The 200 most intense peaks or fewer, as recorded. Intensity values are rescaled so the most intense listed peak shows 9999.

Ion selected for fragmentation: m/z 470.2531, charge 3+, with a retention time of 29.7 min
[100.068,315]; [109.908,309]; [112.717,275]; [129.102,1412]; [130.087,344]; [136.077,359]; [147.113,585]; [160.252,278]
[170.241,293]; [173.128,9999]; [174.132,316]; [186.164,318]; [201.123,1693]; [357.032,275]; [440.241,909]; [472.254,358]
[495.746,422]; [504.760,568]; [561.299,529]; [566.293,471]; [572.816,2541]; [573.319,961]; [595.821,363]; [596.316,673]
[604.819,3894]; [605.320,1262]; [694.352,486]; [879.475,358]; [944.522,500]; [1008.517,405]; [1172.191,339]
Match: SISLEK[+57.0215]QSGM[+15.9949]KK
Est. probability: 90%
Modified residues: carbamidomethylation on K6 and oxidation on M10
Molecular formula: C58H105N17O21S
Calculated mass: 1407.7392 Da
Error: -1.2 ppm
Intensity explained: 90%
From protein: Succinate/fumarate mitochondrial transporter (SFC1, P33303)
Residues: 247-258
Taxon: Saccharomyces cerevisiae
Observed mass: 1407.737 Da
Assignments:
  129.102 y1-H2O
  130.087 y1-NH3
  147.113 y1
  173.128 a2
  174.132 a2 isotope
  201.123 b2
  440.241 y7 2+
  495.746 y8-H2O 2+
  504.760 y8 2+
  561.299 y9 2+
  566.293 y5
  572.816 y10-CH4SO 2+
  573.319 y10-CH4SO 2+ isotope
  595.821 y10-H2O 2+
  596.316 y10-NH3 2+
  604.819 y10 2+
  605.320 y10 2+ isotope
  694.352 y6
  879.475 y7
  944.522 y8-CH4SO
  1008.517 y8

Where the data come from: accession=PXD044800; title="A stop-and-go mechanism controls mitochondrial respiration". organism=Saccharomyces cerevisiae. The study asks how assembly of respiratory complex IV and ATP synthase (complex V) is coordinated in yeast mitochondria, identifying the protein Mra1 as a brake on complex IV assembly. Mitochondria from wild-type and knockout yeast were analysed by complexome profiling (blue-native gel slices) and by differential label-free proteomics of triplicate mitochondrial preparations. Sample conditions: material: mitochondria. Proteins were proteolysed with trypsin. MS/MS acquired on Orbitrap Exploris 480.